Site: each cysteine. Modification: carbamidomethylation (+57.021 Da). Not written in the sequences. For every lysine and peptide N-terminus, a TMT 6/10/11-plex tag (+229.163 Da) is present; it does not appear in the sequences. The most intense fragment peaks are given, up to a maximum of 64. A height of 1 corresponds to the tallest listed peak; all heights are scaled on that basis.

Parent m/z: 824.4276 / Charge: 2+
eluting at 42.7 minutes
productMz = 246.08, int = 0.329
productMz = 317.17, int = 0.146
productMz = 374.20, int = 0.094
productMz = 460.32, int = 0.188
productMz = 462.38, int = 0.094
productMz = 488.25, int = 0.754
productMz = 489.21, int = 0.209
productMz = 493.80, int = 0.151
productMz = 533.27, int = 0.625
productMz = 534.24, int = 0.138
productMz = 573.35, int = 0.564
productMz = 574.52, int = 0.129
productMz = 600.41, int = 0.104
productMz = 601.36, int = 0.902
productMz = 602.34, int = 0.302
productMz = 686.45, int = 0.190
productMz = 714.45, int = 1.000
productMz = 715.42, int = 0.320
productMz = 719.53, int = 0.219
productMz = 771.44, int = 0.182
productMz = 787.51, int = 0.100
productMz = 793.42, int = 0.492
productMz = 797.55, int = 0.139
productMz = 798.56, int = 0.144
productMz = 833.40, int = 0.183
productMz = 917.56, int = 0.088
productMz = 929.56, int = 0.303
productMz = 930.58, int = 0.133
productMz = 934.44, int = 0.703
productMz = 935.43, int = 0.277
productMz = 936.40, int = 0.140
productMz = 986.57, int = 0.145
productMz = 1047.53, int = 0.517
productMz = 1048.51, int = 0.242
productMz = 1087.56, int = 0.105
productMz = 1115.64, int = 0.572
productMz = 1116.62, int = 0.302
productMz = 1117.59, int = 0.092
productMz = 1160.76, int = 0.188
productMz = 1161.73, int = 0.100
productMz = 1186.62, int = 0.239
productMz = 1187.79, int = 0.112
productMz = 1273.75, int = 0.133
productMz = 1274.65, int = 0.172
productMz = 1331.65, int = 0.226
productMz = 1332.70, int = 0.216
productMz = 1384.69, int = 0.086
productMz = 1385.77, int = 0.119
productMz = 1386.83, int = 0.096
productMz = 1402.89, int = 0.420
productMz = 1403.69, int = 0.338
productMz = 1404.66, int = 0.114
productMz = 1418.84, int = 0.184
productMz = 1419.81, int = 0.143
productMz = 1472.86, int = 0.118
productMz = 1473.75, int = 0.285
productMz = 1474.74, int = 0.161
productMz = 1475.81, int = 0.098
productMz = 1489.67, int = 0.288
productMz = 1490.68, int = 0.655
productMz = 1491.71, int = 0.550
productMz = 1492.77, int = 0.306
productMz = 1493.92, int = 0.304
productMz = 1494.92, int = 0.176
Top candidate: SGNLLTNGEASEAR
Certainty: confident
Runners-up: none in contention
Modified residues: only the fixed ones
Chemical formula: C64[13C]4H115N20[15N]O26
Calculated monoisotopic mass: 1646.8427 Da
Bonds covered: 13 of 13
Neutral mass: 1646.841 Da
Peak identities:
246.08 y2
462.38 y4
533.27 y5
833.40 y8
934.44 y9
1047.53 y10
1274.65 y12
1331.65 y13
317.17 b1
374.20 b2
488.25 b3
601.36 b4
714.45 b5
929.56 b7
986.57 b8
1115.64 b9
1186.62 b10
1273.75 b11
1473.75 b13
797.55 b6-H2O
798.56 b6-NH3
1384.69 b12-H2O
1385.77 b12-NH3
460.32 a3
573.35 a4
686.45 a5
787.51 a6
1087.56 a9
489.21 b3 M+1
534.24 y5 M+1
602.34 b4 M+1
715.42 b5 M+1
930.58 b7 M+1
935.43 y9 M+1
1048.51 y10 M+1
1116.62 b9 M+1
1187.79 b10 M+1
1332.70 y13 M+1
1386.83 b12-NH3 M+1
1474.74 b13 M+1

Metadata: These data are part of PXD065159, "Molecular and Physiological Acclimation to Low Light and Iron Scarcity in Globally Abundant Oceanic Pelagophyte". This one is from Pelagomonas calceolata. The study examines how the marine pelagophyte Pelagomonas calceolata acclimates to combined iron and light limitation. Cultures grown at high or low light and iron replete, deplete, or iron-resupplied were sampled at day and night for TMT-labelled proteomics, pooled into five TMT 10-plex sets with internal reference channels and fractionated by high-pH chromatography. Sample details: strain: CCMP1756; material: cells; medium: Aquil synthetic seawater; mixed conditions: iron replete, deplete and resupply at high and low light, day and night, plus pooled reference; fraction: 4. Digest: trypsin. Instrument: LTQ Orbitrap Velos, CID. The fragment scans are low resolution (about ±0.5 m/z).